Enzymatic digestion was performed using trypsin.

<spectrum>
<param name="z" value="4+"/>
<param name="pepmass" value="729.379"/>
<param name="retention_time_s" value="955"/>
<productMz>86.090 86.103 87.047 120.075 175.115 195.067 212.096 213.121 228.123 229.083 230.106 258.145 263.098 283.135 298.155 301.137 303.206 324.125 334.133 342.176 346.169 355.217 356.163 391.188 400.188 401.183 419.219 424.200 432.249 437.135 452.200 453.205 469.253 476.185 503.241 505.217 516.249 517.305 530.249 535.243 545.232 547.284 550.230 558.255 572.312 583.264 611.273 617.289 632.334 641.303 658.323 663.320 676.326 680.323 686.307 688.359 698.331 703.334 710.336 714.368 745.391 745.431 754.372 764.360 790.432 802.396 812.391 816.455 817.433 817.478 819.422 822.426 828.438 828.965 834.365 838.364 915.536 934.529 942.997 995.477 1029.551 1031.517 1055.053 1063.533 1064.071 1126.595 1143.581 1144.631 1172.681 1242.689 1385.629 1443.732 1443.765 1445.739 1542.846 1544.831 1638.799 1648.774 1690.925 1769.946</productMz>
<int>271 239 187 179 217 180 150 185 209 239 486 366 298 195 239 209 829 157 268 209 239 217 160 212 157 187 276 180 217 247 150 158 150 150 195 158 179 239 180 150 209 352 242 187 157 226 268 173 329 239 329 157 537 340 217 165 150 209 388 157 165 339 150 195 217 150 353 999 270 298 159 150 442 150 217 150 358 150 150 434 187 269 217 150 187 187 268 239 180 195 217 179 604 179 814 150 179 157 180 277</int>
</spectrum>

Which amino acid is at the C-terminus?
Arginine (R)

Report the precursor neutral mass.
2913.487 Da, found by subtracting 1.00728 from the m/z and multiplying the difference by 4.

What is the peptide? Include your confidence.
#1 TQFDALIGNANNLVSNVNNVALDVDKR (prob. 99%)

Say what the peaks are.
816.455 y(7), 303.206 y(2), 1542.846 y(14), 1443.765 y(13), 676.326 b(6), 230.106 b(2), 828.438 y(15)(2+), 915.536 y(8), 745.431 y(6), 632.334 y(5), 658.323 b(6)-H2O, 1769.946 y(16), 1031.517 b(10), 334.133 internal FDA, 1143.581 y(10), 517.305 y(4), 175.115 y(1), 1055.053 y(20)-NH3(2+), 342.176 internal NNL, 545.232 b(5)-H2O, 1242.689 y(11), 1126.595 y(10)-NH3, 1029.551 y(9), 819.422 y(15)-H2O(2+), 572.312 y(10)(2+), 212.096 b(2)-H2O, 1063.533 y(20)(2+)

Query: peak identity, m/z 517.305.
Ion: y(4). m/z: 517.305. Corresponds to the last 4 residues (VDKR), charge 1+.

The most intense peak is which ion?
At m/z 816.455 the ion is y(7), which denotes the last 7 residues (ALDVDKR), charge 1+.

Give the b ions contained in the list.
b2, b6 and b10.